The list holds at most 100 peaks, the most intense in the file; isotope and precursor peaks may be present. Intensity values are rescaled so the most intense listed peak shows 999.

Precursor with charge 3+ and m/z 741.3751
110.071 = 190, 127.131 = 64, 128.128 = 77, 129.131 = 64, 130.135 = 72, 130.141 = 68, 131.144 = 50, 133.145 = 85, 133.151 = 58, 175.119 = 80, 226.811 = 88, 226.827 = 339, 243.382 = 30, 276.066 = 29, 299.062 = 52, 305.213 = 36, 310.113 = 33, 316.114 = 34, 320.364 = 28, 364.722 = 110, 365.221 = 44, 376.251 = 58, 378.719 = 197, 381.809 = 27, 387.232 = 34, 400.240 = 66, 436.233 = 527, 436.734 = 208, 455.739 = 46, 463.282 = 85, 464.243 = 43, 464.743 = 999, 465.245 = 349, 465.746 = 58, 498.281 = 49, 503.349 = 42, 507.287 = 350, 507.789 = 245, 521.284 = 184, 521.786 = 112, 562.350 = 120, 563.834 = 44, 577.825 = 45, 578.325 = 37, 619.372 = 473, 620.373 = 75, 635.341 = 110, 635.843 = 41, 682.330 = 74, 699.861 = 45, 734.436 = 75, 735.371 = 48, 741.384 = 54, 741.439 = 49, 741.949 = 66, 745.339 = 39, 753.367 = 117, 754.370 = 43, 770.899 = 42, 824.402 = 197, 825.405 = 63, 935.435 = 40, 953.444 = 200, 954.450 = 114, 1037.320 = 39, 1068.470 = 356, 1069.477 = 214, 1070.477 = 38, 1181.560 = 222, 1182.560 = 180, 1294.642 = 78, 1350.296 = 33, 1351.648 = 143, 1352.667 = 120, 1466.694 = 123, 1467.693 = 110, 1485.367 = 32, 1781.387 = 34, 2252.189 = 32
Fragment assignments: 110.071 immonium H; 127.131 tag reporter; 128.128 tag reporter; 129.131 tag reporter; 130.135 tag reporter; 130.141 tag reporter; 131.144 tag reporter; 133.145 tag reporter; 133.151 tag reporter; 175.119 y1; 305.213 intact tag; 310.113 GHD internal; 316.114 DEA internal; 376.251 b1; 378.719 b5^2+; 436.233 b6^2+; 436.734 b6^2+ iso1; 455.739 b7-H2O^2+; 463.282 b2; 464.743 b7^2+; 465.245 b7^2+ iso1; 465.746 b7^2+ iso2; 521.284 b8^2+; 521.786 b8^2+ iso1; 562.350 b3; 577.825 b9^2+; 578.325 b9^2+ iso1; 619.372 b4; 620.373 b4 iso1; 635.341 b10^2+; 635.843 b10^2+ iso1; 682.330 y5; 699.861 b11^2+; 753.367 y6; 754.370 y6 iso1; 770.899 b13^2+; 824.402 y7; 825.405 y7 iso1; 935.435 y8-H2O; 953.444 y8; 954.450 y8 iso1; 1068.470 y9; 1069.477 y9 iso1; 1070.477 y9 iso2; 1181.560 y10; 1182.560 y10 iso1; 1294.642 y11; 1466.694 y13; 1467.693 y13 iso1
Top candidate: [TMTpro]-ASVGHDGLIDEAAYSWAR
Confidence: 0.99
Chemical formula: C92[13C]7H149N25[15N]2O31
Mass error: -2.4 ppm
Explained intensity: 74%
Cleavages seen: 14 of 17
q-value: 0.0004
Source protein: Aminopeptidase (B9G79_06505, A0A1Z3N6X9)

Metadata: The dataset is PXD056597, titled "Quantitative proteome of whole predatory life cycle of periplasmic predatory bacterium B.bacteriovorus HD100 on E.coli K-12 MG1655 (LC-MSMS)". Material from Bdellovibrio bacteriovorus HD100 was analysed. Conditions of this sample: strain: HD100 and K-12 MG1655; material: cell pellet; genotype: wild type; medium: Ca/HEPES buffer. Enzymatic digestion was performed using trypsin. Instrument used: Orbitrap Fusion Lumos.